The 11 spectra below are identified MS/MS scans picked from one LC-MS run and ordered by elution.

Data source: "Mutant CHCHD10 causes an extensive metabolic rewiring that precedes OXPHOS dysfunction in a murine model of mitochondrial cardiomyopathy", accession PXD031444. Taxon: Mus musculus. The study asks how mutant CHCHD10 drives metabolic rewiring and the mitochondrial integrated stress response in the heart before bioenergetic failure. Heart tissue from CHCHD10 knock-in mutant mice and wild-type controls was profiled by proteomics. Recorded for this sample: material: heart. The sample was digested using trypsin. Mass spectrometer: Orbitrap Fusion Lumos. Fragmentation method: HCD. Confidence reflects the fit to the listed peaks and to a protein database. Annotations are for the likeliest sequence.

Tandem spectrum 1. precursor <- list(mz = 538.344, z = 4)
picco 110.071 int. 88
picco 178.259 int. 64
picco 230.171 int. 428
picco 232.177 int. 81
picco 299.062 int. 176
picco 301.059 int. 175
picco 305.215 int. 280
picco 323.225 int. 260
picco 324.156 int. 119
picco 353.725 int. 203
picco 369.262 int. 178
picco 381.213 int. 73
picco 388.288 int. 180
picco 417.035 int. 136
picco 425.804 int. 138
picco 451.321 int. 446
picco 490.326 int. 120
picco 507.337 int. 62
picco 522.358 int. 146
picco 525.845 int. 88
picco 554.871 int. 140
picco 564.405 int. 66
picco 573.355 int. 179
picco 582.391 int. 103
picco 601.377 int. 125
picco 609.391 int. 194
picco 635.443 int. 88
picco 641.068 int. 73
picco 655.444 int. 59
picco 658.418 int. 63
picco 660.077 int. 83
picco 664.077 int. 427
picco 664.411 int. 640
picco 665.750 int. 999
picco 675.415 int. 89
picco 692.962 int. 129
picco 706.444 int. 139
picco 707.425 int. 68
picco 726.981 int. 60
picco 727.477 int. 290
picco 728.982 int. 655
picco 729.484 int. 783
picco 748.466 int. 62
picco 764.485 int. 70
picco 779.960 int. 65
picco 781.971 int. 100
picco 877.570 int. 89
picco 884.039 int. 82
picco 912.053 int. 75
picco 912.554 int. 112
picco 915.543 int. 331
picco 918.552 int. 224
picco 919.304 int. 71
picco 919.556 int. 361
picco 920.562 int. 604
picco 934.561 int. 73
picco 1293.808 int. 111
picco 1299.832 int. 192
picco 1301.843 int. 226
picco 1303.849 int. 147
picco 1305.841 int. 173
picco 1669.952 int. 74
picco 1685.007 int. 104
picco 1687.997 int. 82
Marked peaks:
m/z 451.32: y1 +K[+304.2071]
m/z 707.43: y10++
m/z 369.26: b1++ +[+304.2071]-K[+304.2071]
m/z 425.80: b2++ +I
m/z 507.34: b3++ +Y
m/z 601.38: b5++ +ST
m/z 748.47: y4-NH3
m/z 305.22: tag ion
Suggested sequence: [+304.2071]-K[+304.2071]IYSTLAGTRK[+304.2071], 90%
Formula: C79[13C]21H171N19[15N]6O25; Backbone bonds with an ion: 5 of 10; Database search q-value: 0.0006; Order taken from the database: S4-T5, L6-R10

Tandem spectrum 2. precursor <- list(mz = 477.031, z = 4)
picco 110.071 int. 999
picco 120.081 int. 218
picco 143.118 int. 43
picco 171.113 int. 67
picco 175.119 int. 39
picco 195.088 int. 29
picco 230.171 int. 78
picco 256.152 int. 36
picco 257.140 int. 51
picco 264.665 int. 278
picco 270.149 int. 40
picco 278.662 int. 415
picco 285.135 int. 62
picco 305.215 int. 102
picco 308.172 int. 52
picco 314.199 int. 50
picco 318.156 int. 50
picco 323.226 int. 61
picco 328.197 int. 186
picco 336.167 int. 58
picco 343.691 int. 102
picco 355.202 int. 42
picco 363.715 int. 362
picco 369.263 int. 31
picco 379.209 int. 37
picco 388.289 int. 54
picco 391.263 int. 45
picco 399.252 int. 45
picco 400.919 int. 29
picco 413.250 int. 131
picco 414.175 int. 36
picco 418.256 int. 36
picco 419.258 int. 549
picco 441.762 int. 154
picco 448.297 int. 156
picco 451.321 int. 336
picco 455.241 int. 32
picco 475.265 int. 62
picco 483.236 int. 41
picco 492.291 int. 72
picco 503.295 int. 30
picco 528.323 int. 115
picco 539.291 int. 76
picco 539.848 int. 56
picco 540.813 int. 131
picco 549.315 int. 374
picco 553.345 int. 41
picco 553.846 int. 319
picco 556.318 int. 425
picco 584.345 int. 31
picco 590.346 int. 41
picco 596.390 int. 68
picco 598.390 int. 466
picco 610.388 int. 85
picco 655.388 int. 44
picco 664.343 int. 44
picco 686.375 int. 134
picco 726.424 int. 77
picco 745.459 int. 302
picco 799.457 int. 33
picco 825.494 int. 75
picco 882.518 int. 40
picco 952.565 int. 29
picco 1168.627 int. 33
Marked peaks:
m/z 451.32: y1 +K[+304.2071]
m/z 598.39: y2 +F
m/z 745.46: y3 +F
m/z 882.52: y4 +H
m/z 441.76: y4++
m/z 492.29: y5++ +T
m/z 540.81: y6++ +P
m/z 590.35: y7++ +V
m/z 419.26: b1 +[+304.2071]-N
m/z 556.32: b2 +H
m/z 278.66: b2++
m/z 655.39: b3 +V
m/z 328.20: b3++
m/z 726.42: b4 +A
m/z 363.72: b4++
m/z 825.49: b5 +V
m/z 413.25: b5++
m/z 539.29: b2-NH3
m/z 270.15: b2-NH3++
m/z 355.20: b4-NH3++
m/z 503.30: b7-H2O++
m/z 391.26: a1
m/z 528.32: a2
m/z 143.12: internal VA-CO
m/z 171.11: internal VA
m/z 257.14: internal HF-CO
m/z 285.14: internal HF
m/z 308.17: internal HVA
m/z 318.16: internal PTH-H2O
m/z 336.17: internal PTH
m/z 483.24: internal PTHF
m/z 110.07: Imm-H
m/z 120.08: Imm-F
m/z 305.22: tag ion
Suggested sequence: [+304.2071]-NHVAVPTHFFK[+304.2071], 99%
Formula: C78[13C]14H139N19[15N]4O20; Backbone bonds with an ion: 10 of 10; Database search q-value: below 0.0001; Order taken from the database: none

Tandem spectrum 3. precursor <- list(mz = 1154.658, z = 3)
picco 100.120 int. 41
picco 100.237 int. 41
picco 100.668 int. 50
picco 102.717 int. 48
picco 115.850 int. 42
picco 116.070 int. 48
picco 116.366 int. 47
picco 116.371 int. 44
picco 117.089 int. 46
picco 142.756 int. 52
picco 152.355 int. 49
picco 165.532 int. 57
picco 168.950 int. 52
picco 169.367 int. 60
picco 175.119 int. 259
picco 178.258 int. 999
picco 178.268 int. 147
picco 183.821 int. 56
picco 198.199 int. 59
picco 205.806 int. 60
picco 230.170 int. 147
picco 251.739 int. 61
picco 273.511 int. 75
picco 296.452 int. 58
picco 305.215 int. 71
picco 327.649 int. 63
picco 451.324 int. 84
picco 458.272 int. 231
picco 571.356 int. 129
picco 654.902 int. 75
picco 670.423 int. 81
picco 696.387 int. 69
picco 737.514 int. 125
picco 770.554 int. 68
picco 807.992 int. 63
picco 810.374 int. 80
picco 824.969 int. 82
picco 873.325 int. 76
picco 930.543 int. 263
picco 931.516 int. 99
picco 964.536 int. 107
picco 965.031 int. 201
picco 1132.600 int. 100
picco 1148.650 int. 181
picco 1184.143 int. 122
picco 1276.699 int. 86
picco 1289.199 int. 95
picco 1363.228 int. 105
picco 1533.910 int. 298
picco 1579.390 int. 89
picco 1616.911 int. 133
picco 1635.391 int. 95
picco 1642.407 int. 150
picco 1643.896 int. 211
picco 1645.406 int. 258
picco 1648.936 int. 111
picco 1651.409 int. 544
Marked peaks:
m/z 175.12: y1 +R
m/z 458.27: y4 +PSV
m/z 571.36: y5 +L
m/z 670.42: y6 +V
m/z 930.54: y8 +PY
m/z 1533.91: y11 +NGK[+304.2071]
m/z 1648.94: y12 +D
m/z 824.97: y12++
m/z 1184.14: y19++
m/z 1363.23: y22++ +MNL
m/z 737.51: b1 +[+304.2071]-K[+304.2071]
m/z 654.90: b7++
m/z 965.03: b12++
m/z 1289.20: y21-NH3++
m/z 1148.65: prec-H2O+++
m/z 305.22: tag ion
Suggested sequence: [+304.2071]-K[+304.2071]MNLGVGAYRDDNGK[+304.2071]PYVLPSVR, 90%
Formula: C136[13C]21H256N36[15N]6O42S; Backbone bonds with an ion: 10 of 22; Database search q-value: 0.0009; Order taken from the database: M2-L4, G5-G7, A8-D11, N13-K15, P16-Y17, P20-V22

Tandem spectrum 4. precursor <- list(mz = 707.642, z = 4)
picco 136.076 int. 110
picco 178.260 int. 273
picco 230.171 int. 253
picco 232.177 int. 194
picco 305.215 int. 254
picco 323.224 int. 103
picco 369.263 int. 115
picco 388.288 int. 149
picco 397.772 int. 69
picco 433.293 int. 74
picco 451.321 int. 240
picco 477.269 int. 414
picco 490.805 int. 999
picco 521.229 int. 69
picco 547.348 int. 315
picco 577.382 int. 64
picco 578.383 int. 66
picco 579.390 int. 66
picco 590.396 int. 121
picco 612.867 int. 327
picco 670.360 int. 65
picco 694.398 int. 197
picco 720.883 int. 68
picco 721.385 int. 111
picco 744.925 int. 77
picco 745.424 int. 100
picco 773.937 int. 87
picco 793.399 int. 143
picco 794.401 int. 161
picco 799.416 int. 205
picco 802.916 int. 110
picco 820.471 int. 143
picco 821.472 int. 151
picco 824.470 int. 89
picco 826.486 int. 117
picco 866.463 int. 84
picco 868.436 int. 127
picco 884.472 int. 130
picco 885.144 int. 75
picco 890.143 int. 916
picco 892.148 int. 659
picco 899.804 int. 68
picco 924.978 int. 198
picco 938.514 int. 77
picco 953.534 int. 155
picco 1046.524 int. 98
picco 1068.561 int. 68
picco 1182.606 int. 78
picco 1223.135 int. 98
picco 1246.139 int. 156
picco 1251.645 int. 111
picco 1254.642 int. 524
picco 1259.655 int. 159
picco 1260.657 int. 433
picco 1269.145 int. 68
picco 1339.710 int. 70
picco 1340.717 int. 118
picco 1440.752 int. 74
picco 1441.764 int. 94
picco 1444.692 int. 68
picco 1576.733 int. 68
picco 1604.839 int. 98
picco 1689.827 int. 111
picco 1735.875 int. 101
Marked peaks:
m/z 451.32: y1 +K[+304.2071]
m/z 953.53: y4 +C[+57.0215]WR
m/z 477.27: y4++
m/z 1068.56: y5 +D
m/z 1339.71: y8 +GTL
m/z 670.36: y8++
m/z 1440.75: y9 +T
m/z 720.88: y9++
m/z 369.26: b1++ +[+304.2071]-K[+304.2071]
m/z 397.77: b2++ +G
m/z 433.29: b3++ +A
m/z 490.81: b4++ +D
m/z 547.35: b5++ +I
m/z 612.87: b6++ +M
m/z 694.40: b7++ +Y
m/z 744.93: b8++ +T
m/z 590.40: y2-NH3
m/z 136.08: Imm-Y
m/z 305.22: tag ion
m/z 721.39: y9++ M+1
m/z 745.42: b8++ M+1
m/z 1441.76: y9 M+1
Suggested sequence: [+304.2071]-K[+304.2071]GADIMYTGTLDC[+57.0215]WRK[+304.2071], 99%
Formula: C107[13C]21H206N26[15N]6O34S2; Backbone bonds with an ion: 11 of 15; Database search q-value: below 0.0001; Order taken from the database: G9-L11, C13-R15

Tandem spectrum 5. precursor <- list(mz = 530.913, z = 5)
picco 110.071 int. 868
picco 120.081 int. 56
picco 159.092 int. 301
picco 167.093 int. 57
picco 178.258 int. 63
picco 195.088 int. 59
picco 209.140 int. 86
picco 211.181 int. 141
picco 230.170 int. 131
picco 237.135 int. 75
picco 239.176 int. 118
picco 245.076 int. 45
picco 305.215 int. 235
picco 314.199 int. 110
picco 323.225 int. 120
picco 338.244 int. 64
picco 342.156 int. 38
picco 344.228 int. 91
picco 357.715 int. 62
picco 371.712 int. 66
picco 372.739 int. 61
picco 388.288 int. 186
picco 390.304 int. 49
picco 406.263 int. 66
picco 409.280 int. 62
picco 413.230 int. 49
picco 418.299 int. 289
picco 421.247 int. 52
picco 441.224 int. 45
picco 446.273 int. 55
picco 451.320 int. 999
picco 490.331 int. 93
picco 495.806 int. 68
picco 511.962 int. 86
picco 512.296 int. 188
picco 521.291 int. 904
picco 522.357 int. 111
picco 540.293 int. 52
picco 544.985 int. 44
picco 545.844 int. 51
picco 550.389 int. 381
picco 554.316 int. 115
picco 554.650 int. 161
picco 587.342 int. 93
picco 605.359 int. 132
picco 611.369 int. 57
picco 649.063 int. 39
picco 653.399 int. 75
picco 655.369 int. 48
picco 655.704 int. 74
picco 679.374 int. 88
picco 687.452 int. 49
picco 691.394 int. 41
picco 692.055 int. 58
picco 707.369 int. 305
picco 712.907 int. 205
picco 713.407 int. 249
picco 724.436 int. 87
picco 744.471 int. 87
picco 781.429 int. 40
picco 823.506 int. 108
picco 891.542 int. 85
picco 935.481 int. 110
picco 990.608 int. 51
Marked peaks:
m/z 451.32: y1 +K[+304.2071]
m/z 550.39: y2 +V
m/z 687.45: y3 +H
m/z 344.23: y3++
m/z 744.47: y4 +G
m/z 372.74: y4++
m/z 891.54: y5 +F
m/z 446.27: y5++
m/z 990.61: y6 +V
m/z 495.81: y6++
m/z 406.26: b1 +[+304.2071]-T
m/z 521.29: b2 +D
m/z 707.37: b3 +W
m/z 935.48: b5 +LD
m/z 712.91: b7++ +GK[+304.2071]
m/z 781.43: b8++ +H
m/z 554.32: b9+++ +V
m/z 587.34: b10+++ +V
m/z 655.37: b12+++ +FG
m/z 605.36: y8-NH3++
m/z 679.37: a3
m/z 167.09: internal GH-CO
m/z 195.09: internal GH
m/z 209.14: internal HV-CO
m/z 237.14: internal HV
m/z 342.16: internal FGH
m/z 441.22: internal VFGH
m/z 490.33: internal GK[+304.2071]
m/z 110.07: Imm-H
m/z 120.08: Imm-F
m/z 159.09: Imm-W
m/z 305.22: tag ion
m/z 554.65: b9+++ M+1
m/z 655.70: b12+++ M+1
m/z 713.41: b7++ M+1
Suggested sequence: [+304.2071]-TDWLDGK[+304.2071]HVVFGHVK[+304.2071], 99%
Formula: C105[13C]21H195N25[15N]6O30; Backbone bonds with an ion: 12 of 14; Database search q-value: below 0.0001; Order taken from the database: L4-D5, G6-K7

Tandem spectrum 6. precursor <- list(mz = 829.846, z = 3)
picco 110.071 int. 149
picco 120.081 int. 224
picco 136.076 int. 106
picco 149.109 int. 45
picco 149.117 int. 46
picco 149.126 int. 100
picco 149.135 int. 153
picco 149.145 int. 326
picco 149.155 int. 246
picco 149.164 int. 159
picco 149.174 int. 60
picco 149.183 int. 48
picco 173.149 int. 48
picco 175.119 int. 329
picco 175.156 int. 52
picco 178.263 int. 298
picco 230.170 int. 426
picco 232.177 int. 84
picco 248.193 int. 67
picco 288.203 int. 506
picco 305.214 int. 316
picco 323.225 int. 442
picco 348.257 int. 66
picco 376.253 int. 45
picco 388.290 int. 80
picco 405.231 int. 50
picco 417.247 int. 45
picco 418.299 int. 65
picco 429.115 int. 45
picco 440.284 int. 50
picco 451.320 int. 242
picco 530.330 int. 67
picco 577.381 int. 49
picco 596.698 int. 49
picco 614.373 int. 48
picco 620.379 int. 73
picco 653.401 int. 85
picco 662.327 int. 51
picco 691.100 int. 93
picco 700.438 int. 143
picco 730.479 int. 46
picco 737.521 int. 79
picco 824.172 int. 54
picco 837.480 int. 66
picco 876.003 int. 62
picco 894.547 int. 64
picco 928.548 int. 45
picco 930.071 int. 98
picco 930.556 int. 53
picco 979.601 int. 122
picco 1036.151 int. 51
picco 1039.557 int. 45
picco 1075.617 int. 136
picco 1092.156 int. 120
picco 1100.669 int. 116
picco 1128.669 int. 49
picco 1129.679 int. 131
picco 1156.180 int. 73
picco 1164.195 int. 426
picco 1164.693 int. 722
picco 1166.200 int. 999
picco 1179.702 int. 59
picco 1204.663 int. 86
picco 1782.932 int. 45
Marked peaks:
m/z 175.12: y1 +R
m/z 288.20: y2 +L
m/z 417.25: y3 +E
m/z 530.33: y4 +L
m/z 700.44: y6 +AV
m/z 928.55: y8 +VE
m/z 1075.62: y9 +F
m/z 1204.66: y10 +E
m/z 876.00: y13++ +GGK[+304.2071]
m/z 737.52: b1 +[+304.2071]-K[+304.2071]
m/z 894.55: b8++
m/z 930.07: b9++ +A
m/z 979.60: b10++ +V
m/z 1036.15: b11++ +L
m/z 1100.67: b12++ +E
m/z 1092.16: b12-NH3++
m/z 824.17: prec-NH3+++
m/z 120.08: Imm-F
m/z 305.21: tag ion
Suggested sequence: [+304.2071]-K[+304.2071]GGK[+304.2071]EFVEAVLELR, 99%
Formula: C95[13C]21H194N22[15N]6O30; Backbone bonds with an ion: 10 of 13; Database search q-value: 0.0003; Order taken from the database: G2-K4, V7-E8

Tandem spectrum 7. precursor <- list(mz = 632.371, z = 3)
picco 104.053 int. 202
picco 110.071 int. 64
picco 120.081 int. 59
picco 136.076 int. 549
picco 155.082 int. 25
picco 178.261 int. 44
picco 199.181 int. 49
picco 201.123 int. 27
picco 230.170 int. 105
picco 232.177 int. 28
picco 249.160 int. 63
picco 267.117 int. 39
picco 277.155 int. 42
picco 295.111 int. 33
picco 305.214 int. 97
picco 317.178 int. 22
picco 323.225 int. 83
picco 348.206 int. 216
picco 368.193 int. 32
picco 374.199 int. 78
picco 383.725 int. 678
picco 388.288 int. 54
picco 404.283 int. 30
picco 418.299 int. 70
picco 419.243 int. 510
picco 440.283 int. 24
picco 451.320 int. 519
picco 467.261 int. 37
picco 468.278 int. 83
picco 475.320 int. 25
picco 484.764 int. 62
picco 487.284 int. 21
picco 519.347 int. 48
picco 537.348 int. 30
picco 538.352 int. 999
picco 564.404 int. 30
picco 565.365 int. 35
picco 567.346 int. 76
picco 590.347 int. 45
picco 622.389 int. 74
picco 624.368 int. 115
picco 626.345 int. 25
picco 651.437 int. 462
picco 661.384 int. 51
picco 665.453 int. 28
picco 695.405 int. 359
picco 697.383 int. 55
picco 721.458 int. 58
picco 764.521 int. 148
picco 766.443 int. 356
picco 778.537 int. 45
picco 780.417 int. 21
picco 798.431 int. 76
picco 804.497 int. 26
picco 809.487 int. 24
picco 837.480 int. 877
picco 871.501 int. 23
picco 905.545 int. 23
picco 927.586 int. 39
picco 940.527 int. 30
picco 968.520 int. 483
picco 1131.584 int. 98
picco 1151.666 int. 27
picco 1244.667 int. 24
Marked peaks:
m/z 451.32: y1 +K[+304.2071]
m/z 538.35: y2 +S
m/z 651.44: y3 +I
m/z 764.52: y4 +L
m/z 927.59: y5 +Y
m/z 468.28: b1 +[+304.2071]-Y
m/z 567.35: b2 +V
m/z 624.37: b3 +G
m/z 695.41: b4 +A
m/z 766.44: b5 +A
m/z 837.48: b6 +A
m/z 968.52: b7 +M
m/z 1131.58: b8 +Y
m/z 1244.67: b9 +L
m/z 440.28: a1
m/z 809.49: a6
m/z 940.53: a7
m/z 201.12: internal IS
m/z 249.16: internal YL-CO
m/z 267.12: internal MY-CO
m/z 277.16: internal YL
m/z 295.11: internal MY
m/z 104.05: Imm-M
m/z 136.08: Imm-Y
m/z 305.21: tag ion
Suggested sequence: [+304.2071]-YVGAAAMYLISK[+304.2071], 99%
Formula: C76[13C]14H145N15[15N]4O22S; Backbone bonds with an ion: 11 of 11; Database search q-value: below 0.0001; Order taken from the database: none

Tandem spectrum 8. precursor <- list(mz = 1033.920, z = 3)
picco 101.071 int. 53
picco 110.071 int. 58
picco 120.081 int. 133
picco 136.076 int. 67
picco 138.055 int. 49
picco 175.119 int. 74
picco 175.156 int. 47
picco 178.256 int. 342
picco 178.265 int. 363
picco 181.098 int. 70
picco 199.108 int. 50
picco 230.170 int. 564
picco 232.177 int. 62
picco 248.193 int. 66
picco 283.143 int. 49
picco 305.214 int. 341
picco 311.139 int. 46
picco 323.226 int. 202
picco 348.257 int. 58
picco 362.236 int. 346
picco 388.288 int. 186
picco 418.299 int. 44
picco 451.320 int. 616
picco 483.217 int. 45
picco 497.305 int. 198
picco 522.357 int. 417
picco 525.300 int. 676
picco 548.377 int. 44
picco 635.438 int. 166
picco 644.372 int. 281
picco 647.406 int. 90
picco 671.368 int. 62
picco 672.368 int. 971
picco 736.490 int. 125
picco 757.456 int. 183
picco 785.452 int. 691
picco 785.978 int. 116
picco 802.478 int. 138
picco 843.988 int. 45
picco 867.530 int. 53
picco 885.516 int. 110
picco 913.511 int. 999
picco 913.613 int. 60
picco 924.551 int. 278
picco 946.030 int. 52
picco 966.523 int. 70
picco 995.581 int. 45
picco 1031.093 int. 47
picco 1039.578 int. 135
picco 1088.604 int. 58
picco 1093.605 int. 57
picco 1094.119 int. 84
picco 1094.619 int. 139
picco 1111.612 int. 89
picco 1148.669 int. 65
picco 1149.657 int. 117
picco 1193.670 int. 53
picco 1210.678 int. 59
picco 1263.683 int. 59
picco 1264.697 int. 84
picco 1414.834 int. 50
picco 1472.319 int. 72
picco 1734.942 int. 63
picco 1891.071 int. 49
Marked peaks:
m/z 451.32: y1 +K[+304.2071]
m/z 522.36: y2 +A
m/z 635.44: y3 +I
m/z 736.49: y4 +T
m/z 867.53: y5 +M
m/z 924.55: y6 +G
m/z 1039.58: y7 +D
m/z 785.98: y9++ +VK[+304.2071]
m/z 1094.12: y15++
m/z 362.24: b1 +[+304.2071]-G
m/z 525.30: b2 +Y
m/z 672.37: b3 +F
m/z 785.45: b4 +I
m/z 913.51: b5 +Q
m/z 1111.61: b7 +PT
m/z 1210.68: b8 +V
m/z 1031.09: b13++
m/z 1088.60: b14++ +D
m/z 1093.61: b7-H2O
m/z 497.31: a2
m/z 644.37: a3
m/z 757.46: a4
m/z 885.52: a5
m/z 181.10: internal PT-H2O
m/z 199.11: internal PT
m/z 283.14: internal YF-CO
m/z 311.14: internal YF
m/z 647.41: internal DVK[+304.2071]
m/z 101.07: Imm-Q
m/z 120.08: Imm-F
m/z 136.08: Imm-Y
m/z 305.21: tag ion
m/z 1094.62: y15++ M+1
Suggested sequence: [+304.2071]-GYFIQPTVFGDVK[+304.2071]DGMTIAK[+304.2071], 99%
Formula: C125[13C]21H230N26[15N]6O38S; Backbone bonds with an ion: 15 of 19; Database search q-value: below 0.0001; Order taken from the database: P6-T7, F9-D11, V12-K13

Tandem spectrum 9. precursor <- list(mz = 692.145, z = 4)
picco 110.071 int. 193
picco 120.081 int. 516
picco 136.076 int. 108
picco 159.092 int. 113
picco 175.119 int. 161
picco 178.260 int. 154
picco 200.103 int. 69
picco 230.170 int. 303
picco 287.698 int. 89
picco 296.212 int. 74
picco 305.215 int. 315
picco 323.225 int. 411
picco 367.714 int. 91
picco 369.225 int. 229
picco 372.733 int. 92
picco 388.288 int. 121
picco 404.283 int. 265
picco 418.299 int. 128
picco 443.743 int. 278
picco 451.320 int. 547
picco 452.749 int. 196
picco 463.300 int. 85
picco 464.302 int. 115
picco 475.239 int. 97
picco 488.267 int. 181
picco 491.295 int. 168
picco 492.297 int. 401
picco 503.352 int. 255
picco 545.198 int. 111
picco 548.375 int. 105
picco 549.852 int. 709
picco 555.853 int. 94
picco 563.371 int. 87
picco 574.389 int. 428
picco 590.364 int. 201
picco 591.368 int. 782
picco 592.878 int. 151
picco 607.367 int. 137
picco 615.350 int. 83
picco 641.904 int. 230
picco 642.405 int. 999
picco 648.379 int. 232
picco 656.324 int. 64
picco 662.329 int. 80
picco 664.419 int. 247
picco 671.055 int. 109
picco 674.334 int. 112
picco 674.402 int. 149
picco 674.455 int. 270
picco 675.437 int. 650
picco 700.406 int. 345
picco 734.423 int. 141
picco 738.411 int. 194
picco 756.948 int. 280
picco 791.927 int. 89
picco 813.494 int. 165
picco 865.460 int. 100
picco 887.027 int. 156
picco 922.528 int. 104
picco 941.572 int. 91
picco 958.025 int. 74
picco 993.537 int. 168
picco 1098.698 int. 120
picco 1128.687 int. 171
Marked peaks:
m/z 175.12: y1 +R
m/z 369.23: y3 +PP
m/z 1098.70: y7
m/z 549.85: y7++
m/z 607.37: y8++ +D
m/z 700.41: y9++ +W
m/z 756.95: y10++ +L
m/z 813.49: y11++ +L
m/z 887.03: y12++ +F
m/z 404.28: b1 +[+304.2071]-V
m/z 503.35: b2 +V
m/z 574.39: b3 +A
m/z 734.42: b4 +C[+57.0215]
m/z 993.54: b7 +TSA
m/z 922.53: prec+++
m/z 120.08: Imm-F
m/z 159.09: Imm-W
m/z 305.22: tag ion
Suggested sequence: [+304.2071]-VVAC[+57.0215]TSAFLLWDPTK[+304.2071]VPPR, 99%
Formula: C116[13C]14H207N27[15N]4O32S; Backbone bonds with an ion: 12 of 18; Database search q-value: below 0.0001; Order taken from the database: T5-A7, P13-V16

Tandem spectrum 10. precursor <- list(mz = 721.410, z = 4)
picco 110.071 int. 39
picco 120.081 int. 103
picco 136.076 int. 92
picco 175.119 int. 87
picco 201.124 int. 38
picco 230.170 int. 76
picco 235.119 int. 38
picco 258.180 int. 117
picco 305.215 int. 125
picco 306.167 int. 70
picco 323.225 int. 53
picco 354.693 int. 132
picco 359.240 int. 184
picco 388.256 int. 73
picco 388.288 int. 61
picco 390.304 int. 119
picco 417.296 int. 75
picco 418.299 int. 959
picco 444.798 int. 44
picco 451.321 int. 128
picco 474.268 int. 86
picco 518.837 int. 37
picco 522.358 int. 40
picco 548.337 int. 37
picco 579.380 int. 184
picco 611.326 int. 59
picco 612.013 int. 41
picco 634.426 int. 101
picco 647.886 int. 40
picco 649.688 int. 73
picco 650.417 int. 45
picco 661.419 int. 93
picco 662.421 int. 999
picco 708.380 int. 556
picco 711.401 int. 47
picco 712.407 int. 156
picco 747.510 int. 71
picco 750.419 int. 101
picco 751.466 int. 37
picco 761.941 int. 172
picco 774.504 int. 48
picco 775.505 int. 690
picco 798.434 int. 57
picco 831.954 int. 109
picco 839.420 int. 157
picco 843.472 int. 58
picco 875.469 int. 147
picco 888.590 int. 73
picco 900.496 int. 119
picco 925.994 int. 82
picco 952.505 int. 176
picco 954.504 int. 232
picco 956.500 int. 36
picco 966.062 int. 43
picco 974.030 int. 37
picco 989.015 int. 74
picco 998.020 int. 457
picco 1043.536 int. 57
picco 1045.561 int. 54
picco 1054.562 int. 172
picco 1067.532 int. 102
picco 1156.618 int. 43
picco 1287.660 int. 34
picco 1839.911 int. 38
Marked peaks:
m/z 175.12: y1 +R
m/z 359.24: y3 +LA
m/z 474.27: y4 +D
m/z 611.33: y5 +H
m/z 306.17: y5++
m/z 708.38: y6 +P
m/z 354.69: y6++
m/z 839.42: y7 +M
m/z 952.51: y8 +L
m/z 1067.53: y9 +D
m/z 750.42: y10++ +K[+304.2071]
m/z 831.95: y11++ +Y
m/z 875.47: y12++ +S
m/z 925.99: y13++ +T
m/z 954.50: y14++ +G
m/z 998.02: y15++ +S
m/z 1054.56: y16++ +L
m/z 418.30: b1 +[+304.2071]-I
m/z 662.42: b3 +PF
m/z 775.51: b4 +L
m/z 888.59: b5 +L
m/z 966.06: b12++
m/z 989.02: y15-H2O++
m/z 1045.56: y16-H2O++
m/z 390.30: a1
m/z 634.43: a3
m/z 747.51: a4
m/z 201.12: internal LS
m/z 235.12: internal PH
m/z 548.34: internal K[+304.2071]D
m/z 661.42: internal K[+304.2071]DL
m/z 711.40: internal YK[+304.2071]D
m/z 798.43: internal SYK[+304.2071]D
m/z 110.07: Imm-H
m/z 120.08: Imm-F
m/z 136.08: Imm-Y
m/z 305.22: tag ion
Suggested sequence: [+304.2071]-IPFLLSGTSYK[+304.2071]DLMPHDLAR, 99%
Formula: C120[13C]14H214N28[15N]4O35S; Backbone bonds with an ion: 17 of 19; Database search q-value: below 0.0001; Order taken from the database: P2-F3, L18-A19

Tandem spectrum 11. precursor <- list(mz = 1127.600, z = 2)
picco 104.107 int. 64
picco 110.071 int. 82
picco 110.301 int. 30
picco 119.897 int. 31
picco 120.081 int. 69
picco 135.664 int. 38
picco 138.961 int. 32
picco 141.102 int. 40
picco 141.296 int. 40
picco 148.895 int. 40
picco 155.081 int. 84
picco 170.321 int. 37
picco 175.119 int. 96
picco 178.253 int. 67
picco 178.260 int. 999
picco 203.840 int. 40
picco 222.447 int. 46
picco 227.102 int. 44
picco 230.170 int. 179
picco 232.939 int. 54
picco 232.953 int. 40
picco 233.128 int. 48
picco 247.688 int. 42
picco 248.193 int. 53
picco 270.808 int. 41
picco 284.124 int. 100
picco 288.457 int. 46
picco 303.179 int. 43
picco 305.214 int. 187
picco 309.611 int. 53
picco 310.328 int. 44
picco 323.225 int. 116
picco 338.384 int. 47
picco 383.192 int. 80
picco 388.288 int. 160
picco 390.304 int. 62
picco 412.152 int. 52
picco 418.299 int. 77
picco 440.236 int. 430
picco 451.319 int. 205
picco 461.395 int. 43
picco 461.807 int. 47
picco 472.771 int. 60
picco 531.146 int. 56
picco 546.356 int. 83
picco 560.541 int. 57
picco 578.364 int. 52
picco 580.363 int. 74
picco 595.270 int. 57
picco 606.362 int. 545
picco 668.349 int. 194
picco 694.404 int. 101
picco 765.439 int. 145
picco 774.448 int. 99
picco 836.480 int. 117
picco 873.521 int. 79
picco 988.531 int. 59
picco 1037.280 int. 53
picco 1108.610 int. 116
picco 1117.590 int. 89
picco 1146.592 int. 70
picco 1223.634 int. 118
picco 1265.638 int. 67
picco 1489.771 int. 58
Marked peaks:
m/z 175.12: y1 +R
m/z 303.18: y2 +Q
m/z 440.24: y3 +H
m/z 668.35: y5 +LD
m/z 1108.61: y9
m/z 1223.63: y10 +D
m/z 418.30: b1 +[+304.2071]-L
m/z 546.36: b2 +Q
m/z 1146.59: b7
m/z 390.30: a1
m/z 110.07: Imm-H
m/z 305.21: tag ion
Suggested sequence: [+304.2071]-LQQELDDLLVDLDHQR, 90%
Formula: C91[13C]7H161N25[15N]2O33; Backbone bonds with an ion: 8 of 15; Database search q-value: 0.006; Order taken from the database: Q3-D6, L8-D11, L12-D13